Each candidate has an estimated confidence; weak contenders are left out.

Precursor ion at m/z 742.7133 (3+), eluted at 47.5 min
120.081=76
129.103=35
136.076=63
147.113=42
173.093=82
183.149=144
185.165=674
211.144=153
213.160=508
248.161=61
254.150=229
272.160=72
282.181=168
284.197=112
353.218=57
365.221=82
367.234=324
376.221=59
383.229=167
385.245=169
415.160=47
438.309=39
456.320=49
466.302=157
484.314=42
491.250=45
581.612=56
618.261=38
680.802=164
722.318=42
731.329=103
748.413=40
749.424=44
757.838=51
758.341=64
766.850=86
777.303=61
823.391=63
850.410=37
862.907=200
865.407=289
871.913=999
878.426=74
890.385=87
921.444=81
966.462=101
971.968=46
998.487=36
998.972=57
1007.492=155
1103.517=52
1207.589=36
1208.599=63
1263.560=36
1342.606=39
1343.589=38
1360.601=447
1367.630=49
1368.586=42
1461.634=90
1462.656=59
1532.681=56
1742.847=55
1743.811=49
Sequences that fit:
* LVATVPLATPC[+57.0215]HTPNYDQTK, probability 99%
Formula: C98H156N26O31S
Calculated mass: 2225.1151 Da
Backbone bonds with an ion: 16 of 19
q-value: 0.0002
From protein: DNA, SC005 (AO090005000347, Q2USP5)
Location: 56-75
Species: Aspergillus oryzae
Precursor neutral mass: 2225.118 Da
Order not shown by the fragments: L1-V2, P14-Y16
Interpreted peaks: y1-H2O 129.103 | imm(Y) 136.076 | y1 147.113 | int AT 173.093 | int PL-CO 183.149 | a2 185.165 | int PL 211.144 | b2 213.160 | y2 248.161 | int VAT-H2O 254.150 | int VAT 272.160 | int PLA 282.181 | b3 284.197 | b4-H2O 367.234 | y3 376.221 | int PLAT 383.229 | b4 385.245 | a5 456.320 | b5-H2O 466.302 | b5 484.314 | y4 491.250 | y11²⁺ 680.802 | y12-H2O²⁺ 722.318 | y12²⁺ 731.329 | y13-H2O²⁺ 757.838 | y13-NH3²⁺ 758.341 | y13²⁺ 766.850 | y14²⁺ 823.391 | y15-H2O²⁺ 862.907 | y7 865.407 | y15²⁺ 871.913 | y16²⁺ 921.444 | y8 966.462 | y17²⁺ 971.968 | y18-H2O²⁺ 998.487 | y18-NH3²⁺ 998.972 | y18²⁺ 1007.492 | y9 1103.517 | y10 1263.560 | y11-H2O 1342.606 | y11-NH3 1343.589 | y11 1360.601 | y12 1461.634 | y13 1532.681 | y15 1742.847

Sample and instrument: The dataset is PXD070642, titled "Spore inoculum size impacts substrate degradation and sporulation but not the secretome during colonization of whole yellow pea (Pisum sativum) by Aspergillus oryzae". Species in the dataset: Lathyrus oleraceus and Aspergillus oryzae RIB40. The sample: material: aqueous extract of colonized pea; time: 7 days; medium: whole yellow pea (solid-state fermentation). Digestion protease: trypsin. Instrument | Orbitrap Exploris 480.